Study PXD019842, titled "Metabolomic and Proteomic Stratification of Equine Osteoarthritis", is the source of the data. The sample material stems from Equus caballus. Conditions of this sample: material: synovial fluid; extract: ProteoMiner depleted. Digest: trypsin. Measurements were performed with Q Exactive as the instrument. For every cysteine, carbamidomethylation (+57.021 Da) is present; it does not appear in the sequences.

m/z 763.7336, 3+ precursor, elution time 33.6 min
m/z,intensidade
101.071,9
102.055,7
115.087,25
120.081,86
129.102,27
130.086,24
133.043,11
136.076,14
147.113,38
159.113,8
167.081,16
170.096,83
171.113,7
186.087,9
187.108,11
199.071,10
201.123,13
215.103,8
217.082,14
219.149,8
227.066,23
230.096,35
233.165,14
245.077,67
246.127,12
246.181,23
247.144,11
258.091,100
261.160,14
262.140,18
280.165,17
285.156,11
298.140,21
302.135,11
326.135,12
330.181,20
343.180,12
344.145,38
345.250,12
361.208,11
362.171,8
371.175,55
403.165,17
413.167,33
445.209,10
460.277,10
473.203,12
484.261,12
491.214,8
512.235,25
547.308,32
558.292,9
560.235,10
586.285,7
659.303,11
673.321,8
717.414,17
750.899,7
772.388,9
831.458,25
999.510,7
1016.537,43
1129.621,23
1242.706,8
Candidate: EDVFLSVPCILGQNGISDVVK
How sure: secure
Not ruled out: none found
Formula: C101H165N25O33S | Precursor error: +2.9 ppm | Explained intensity: 71% | Bond coverage: 13 of 20 | Residues whose order the peaks leave open: E1-D2, L5-C9, G12-Q13, G15-I16
Labelled peaks:
- 101.071: immonium Q
- 102.055: a1
- 120.081: immonium F
- 129.102: y1-H2O
- 130.086: y1-NH3
- 133.043: immonium C(cam)
- 147.113: y1
- 159.113: internal SV-CO
- 171.113: internal LG
- 186.087: internal GQ
- 187.108: internal SV
- 201.123: internal LS
- 215.103: internal DV
- 217.082: a2
- 219.149: internal VF-CO
- 227.066: b2-H2O
- 230.096: internal PC-CO
- 233.165: internal FL-CO
- 245.077: b2
- 246.181: y2
- 247.144: internal VF
- 258.091: internal PC
- 261.160: internal FL
- 285.156: internal NGI
- 302.135: internal SDV
- 326.135: b3-H2O
- 344.145: b3
- 345.250: y3
- 362.171: internal DVF
- 371.175: internal PCI
- 460.277: y4
- 473.203: b4-H2O
- 484.261: internal PCIL
- 491.214: b4
- 547.308: y5
- 586.285: b5-H2O
- 673.321: b6-H2O
- 717.414: y7
- 772.388: b7-H2O
- 831.458: y8
- 999.510: y10-NH3
- 1016.537: y10
- 1129.621: y11
- 1242.706: y12